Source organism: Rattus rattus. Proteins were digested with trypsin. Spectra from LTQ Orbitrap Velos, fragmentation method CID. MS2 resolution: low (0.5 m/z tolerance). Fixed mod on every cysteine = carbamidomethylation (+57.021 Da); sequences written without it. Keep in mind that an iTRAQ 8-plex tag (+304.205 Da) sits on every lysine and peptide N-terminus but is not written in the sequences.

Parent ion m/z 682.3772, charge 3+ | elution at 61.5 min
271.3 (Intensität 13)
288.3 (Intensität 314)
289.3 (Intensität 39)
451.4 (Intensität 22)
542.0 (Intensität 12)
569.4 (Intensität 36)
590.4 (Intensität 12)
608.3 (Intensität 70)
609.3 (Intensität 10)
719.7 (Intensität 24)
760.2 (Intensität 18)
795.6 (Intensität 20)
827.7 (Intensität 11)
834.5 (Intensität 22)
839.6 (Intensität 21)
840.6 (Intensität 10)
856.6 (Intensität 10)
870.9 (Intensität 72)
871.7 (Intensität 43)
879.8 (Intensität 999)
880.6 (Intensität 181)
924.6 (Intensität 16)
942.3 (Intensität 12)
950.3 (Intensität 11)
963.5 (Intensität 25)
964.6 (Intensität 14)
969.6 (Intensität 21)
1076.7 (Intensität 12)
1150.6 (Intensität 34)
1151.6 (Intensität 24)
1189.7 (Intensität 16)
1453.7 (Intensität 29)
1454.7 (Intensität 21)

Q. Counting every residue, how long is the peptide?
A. 15 residues in total.

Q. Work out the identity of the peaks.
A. y2 at 288.3, a2 at 451.4, b3 at 608.3, b3 isotope at 609.3, y12(2+) at 719.7, b5 at 834.5, y7-NH3 at 839.6, y7-NH3 isotope at 840.6, y7 at 856.6, b13(2+) at 879.8, b6 at 963.5, b6 isotope at 964.6, y8 at 969.6, b8 at 1189.7

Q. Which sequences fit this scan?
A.
* SSEPEEIIPSRLDIR, 99%

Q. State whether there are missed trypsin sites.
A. The chain stayed uncut after R11, which makes 1.

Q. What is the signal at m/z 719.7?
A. m/z: 719.7 | Ion: y12(2+) | Description: the last 12 residues (PEEIIPSRLDIR), charge 2+

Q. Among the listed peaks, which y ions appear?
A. y2, y7, y8 and y12.

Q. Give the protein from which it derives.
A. Tyrosine--tRNA ligase, cytoplasmic (Yars1, Q4KM49, Rattus norvegicus), residues 357 to 371.